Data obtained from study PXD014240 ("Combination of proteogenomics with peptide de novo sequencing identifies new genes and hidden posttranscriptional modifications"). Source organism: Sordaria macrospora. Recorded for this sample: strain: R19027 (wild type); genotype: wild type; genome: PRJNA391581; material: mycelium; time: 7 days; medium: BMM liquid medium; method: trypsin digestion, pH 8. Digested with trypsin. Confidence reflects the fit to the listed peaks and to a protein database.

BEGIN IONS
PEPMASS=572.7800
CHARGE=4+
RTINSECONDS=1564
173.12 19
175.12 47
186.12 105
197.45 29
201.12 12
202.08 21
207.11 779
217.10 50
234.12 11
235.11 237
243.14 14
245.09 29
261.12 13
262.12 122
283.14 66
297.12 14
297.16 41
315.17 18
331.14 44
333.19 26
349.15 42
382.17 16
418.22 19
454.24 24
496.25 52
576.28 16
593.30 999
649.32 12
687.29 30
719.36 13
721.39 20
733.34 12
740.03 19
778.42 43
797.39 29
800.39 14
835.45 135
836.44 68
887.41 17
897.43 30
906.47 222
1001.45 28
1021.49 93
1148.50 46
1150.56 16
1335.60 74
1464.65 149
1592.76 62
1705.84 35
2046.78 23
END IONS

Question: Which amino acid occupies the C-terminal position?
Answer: That is arginine (R).

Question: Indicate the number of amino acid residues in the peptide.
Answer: 21 residues.

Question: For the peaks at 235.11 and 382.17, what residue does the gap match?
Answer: The gap is 147.06, which matches phenylalanine (F), residue mass 147.07.

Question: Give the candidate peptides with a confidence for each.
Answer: AYFNSLKEGQEDAGGKPYSAR
Match confidence: 99%

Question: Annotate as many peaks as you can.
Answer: {"y5": 593.30, "a2": 207.11, "b2": 235.11, "y9": 906.47, "y14": 1464.65, "y8": 835.45, "int FN": 262.12, "int GK": 186.12, "y10": 1021.49, "y13": 1335.60, "y15": 1592.76, "y4": 496.25, "b2-H2O": 217.10, "y1": 175.12, "int FNS-H2O": 331.14, "y7": 778.42, "int FNS": 349.15, "y5 2+": 297.16, "y16": 1705.84, "y3": 333.19, "int NS": 202.08, "y6": 721.39, "y8 2+": 418.22, "int NSL": 315.17, "y5-NH3": 576.28, "b3": 382.17, "int GGK": 243.14, "int PY": 261.12, "int SL": 201.12, "int FN-CO": 234.12}

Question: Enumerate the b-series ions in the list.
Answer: b2 and b3.